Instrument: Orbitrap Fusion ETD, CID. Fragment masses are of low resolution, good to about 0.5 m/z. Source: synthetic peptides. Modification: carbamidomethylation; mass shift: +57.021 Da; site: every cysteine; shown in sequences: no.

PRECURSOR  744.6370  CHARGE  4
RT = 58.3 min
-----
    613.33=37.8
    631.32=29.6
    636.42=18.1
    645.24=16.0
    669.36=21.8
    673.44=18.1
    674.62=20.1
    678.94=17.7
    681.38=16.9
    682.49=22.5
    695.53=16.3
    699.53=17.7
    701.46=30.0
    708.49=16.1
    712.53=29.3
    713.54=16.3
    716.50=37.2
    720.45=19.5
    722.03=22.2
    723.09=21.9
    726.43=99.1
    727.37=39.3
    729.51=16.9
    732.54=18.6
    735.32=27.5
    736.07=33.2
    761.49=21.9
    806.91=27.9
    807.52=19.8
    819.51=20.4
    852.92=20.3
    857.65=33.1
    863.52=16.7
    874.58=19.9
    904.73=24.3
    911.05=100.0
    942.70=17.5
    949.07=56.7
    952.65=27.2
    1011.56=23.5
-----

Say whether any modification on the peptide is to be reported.
No modification to report.

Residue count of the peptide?
The peptide is 25 residues long.

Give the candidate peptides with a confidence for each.
MNCDALLHHSAIPEDFLHIFLLLQK (high)

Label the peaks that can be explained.
761.49 (y6); 874.58 (y7); 1011.56 (y8); 806.91 (y13++); 942.70 (y16++); 911.05 (y23+++); 949.07 (y24+++); 682.49 (b12++); 852.92 (b15++); 701.46 (b18+++); 863.52 (y14++ or b22+++)